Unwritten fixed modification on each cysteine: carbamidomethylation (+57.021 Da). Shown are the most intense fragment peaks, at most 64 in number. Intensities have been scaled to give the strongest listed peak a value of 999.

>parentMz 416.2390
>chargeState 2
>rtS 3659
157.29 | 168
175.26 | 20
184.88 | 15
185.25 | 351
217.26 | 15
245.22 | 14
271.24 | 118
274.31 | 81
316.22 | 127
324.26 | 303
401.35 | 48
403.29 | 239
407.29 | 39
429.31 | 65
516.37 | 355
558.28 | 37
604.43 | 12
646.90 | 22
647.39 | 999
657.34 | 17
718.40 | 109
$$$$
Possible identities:
1) LAMIEVR (confidence 0.95)
Modifications: none | Calculated mass: 830.4684 Da | Mass error: -6.0 ppm | Backbone bonds with an ion: 6 of 6 | Observed mass: 830.463 Da | Order not fixed by the main ion series: none
Matched peaks: y1+ (175.26); y2+ (274.31); y3+ (403.29); y4+ (516.37); y5+ (647.39); y5++ (324.26); y6+ (718.40); b2+ (185.25); b3+ (316.22); b4+ (429.31); b5+ (558.28); b6+ (657.34); a4+ (401.35); a2+ or y1-H2O+ (157.29); parent-H2O++ (407.29)

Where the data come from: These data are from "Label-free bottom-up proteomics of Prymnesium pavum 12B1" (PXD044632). Species sampled: Prymnesium parvum. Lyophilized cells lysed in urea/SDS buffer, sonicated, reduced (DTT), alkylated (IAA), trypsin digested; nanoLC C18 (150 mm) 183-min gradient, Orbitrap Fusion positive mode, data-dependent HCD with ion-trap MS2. Conditions of this sample: strain: 12B1; material: lyophilized cell pellet; extract: tryptic peptides (urea/SDS lysate). Cleaved with trypsin. Acquired on Orbitrap Fusion with CID. Expect fragment mass errors of up to 0.5 m/z.